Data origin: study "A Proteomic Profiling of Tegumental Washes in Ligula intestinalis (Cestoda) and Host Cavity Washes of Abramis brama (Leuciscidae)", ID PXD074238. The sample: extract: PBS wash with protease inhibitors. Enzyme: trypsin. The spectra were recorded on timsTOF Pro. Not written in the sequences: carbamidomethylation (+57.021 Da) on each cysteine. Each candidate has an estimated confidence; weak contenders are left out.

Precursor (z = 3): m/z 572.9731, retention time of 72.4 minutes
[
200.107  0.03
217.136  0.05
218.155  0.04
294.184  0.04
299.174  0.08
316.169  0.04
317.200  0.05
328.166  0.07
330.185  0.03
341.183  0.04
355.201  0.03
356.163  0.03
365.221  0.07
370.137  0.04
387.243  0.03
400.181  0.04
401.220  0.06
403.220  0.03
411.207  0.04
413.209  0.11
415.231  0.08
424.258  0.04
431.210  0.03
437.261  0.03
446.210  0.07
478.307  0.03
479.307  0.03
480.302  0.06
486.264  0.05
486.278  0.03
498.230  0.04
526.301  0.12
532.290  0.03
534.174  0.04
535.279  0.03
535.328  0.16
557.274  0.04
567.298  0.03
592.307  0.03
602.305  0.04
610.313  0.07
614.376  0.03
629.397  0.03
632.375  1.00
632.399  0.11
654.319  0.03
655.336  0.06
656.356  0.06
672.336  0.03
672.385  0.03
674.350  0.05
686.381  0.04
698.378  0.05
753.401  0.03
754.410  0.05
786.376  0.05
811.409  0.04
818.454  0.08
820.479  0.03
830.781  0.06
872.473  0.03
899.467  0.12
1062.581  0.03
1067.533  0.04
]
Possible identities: {"AAGVNVE(me)PFWPGLFAK": "tentative"}
Precursor neutral mass: 1715.897 Da
Peak annotations:
m/z 632.375: y6+
m/z 535.328: y5+
m/z 899.467: b9+
m/z 413.209: b5+
m/z 299.174: b4+
m/z 818.454: y7+
m/z 365.221: y3+
m/z 401.220: y7-NH3++
m/z 655.336: b7+
m/z 218.155: y2+
m/z 1067.533: b10-H2O+
m/z 200.107: b3+
m/z 1062.581: y9+
m/z 567.298: precursor-NH3+++
m/z 431.210: int. PFW
m/z 478.307: y4+